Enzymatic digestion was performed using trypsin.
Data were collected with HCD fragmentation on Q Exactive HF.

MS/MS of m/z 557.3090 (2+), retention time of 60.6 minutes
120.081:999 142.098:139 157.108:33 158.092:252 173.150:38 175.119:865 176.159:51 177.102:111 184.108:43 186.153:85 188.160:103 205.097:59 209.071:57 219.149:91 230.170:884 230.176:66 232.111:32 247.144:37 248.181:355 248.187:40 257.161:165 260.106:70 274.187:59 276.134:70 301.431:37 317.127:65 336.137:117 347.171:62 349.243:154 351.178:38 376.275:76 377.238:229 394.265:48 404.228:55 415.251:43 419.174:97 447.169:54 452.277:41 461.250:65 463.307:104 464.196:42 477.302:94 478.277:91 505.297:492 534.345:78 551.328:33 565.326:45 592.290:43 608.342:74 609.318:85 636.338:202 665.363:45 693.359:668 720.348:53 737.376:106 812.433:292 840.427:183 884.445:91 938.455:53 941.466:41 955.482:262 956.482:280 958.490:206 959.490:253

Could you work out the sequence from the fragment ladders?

For the precursor at m/z 557.3090 in charge state 2+, the neutral mass is 1112.603 Da.

y ladder as read from the C-terminus, with water plus a proton (19.018) as the base:
y1 175.119: +156.101 = R
y2 274.187: +99.068 = V
y4 478.277: +204.090 = a gap consistent with F + G
y5 609.318: +131.041 = M
y6 737.376: +128.058 = Q
From the end of the y ladder to the whole peptide (MH+): 376.23 = F with the terminal +229.16

b ions, from the N-terminus, starting at a proton (1.007):
b1 377.238: +376.231 = F with the terminal +229.16
b2 505.297: +128.059 = Q
b3 636.338: +131.041 = M
b4 693.359: +57.021 = G
b5 840.427: +147.068 = F
From the last b ion up to MH+ less water: 255.17 = a gap consistent with R + V

The peptide that matches is [+229.1629]-FQMGFVR, with a calculated mass of 1112.600 Da.

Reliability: 99%
Identified fragments:
120.081  imm(F)
230.170  intact tag
175.119  y1
693.359  b4
505.297  b2
812.433  a5
158.092  y1-NH3
377.238  b1
636.338  b3
840.427  b5
257.161  y2-NH3
349.243  a1
336.137  internal MGF
177.102  internal GF-CO
737.376  y6
477.302  a2
478.277  y4
219.149  internal FV-CO
609.318  y5
608.342  a3
260.106  internal QM
317.127  internal QMG
461.250  y4-NH3
274.187  y2
205.097  internal GF
404.228  y3-NH3
720.348  y6-NH3
665.363  a4
592.290  y5-NH3
464.196  internal QMGF
247.144  internal FV
157.108  y1-H2O
232.111  internal QM-CO